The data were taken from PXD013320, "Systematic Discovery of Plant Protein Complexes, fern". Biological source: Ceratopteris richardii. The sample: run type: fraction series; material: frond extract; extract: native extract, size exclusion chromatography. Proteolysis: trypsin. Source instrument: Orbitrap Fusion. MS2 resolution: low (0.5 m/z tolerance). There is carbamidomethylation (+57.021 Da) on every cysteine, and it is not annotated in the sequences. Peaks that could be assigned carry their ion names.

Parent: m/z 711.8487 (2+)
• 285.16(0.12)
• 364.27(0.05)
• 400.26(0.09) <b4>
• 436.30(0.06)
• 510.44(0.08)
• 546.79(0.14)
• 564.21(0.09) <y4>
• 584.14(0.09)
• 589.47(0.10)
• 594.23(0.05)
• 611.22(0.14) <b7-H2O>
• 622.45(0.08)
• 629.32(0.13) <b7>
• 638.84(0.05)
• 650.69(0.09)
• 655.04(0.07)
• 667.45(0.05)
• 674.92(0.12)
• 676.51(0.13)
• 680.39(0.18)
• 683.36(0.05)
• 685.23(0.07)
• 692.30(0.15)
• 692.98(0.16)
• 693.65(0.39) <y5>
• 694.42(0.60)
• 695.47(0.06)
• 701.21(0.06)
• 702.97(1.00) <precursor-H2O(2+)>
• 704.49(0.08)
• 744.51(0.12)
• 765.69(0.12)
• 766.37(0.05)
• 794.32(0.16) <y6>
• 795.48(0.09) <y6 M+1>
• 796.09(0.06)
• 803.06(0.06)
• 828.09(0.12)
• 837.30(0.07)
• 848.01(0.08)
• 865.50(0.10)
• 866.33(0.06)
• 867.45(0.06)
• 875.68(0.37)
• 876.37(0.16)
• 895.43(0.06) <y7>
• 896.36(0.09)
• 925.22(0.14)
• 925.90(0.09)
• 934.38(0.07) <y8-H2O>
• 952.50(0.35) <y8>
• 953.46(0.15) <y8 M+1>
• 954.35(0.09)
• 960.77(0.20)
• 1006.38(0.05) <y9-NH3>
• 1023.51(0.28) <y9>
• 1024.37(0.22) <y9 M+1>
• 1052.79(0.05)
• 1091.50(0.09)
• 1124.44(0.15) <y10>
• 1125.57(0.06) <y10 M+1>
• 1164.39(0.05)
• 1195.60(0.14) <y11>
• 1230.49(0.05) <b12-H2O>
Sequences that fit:
1. LNATAGTTEEM[Oxidation]LR 99%
Calculated monoisotopic mass: 1421.6820 Da
Cleavages seen: 8 of 12
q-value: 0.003
Cleavage: one end was not made by the enzyme